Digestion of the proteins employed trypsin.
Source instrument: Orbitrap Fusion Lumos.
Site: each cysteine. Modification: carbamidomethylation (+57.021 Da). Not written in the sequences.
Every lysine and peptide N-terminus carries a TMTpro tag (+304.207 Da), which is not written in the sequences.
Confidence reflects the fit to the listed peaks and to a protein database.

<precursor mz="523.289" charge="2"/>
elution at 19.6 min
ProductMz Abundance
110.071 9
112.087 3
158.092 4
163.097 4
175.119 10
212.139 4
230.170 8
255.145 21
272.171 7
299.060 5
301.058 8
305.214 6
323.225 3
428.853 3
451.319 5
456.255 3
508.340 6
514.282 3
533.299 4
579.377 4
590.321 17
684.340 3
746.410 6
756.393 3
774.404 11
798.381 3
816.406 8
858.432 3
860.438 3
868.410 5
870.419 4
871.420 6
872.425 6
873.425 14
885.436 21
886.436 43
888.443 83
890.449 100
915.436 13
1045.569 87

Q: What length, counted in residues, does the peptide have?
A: Peptide length = 9 residues.

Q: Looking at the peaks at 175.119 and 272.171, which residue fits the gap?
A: With a residue mass of 97.053, proline (P) matches the gap of 97.052.

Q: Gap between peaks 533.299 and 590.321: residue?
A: The match is glycine (G): gap 57.022, residue mass 57.021.

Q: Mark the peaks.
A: 112.087 immonium R-NH3; 158.092 y1-NH3; 175.119 y1; 255.145 y2-NH3; 272.171 y2; 305.214 intact tag; 456.255 y4; 514.282 p-H2O++; 533.299 b4; 590.321 b5; 684.340 y8; 746.410 a7; 756.393 b7-H2O; 774.404 b7; 1045.569 p

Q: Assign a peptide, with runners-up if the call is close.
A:
1) GGGGGPSPR 0.99

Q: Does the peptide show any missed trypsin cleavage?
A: Zero.

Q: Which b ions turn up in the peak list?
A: b4, b5 and b7.

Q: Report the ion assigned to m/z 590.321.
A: The signal at m/z 590.321 is annotated b5: the first 5 residues (GGGGG), charge 1+.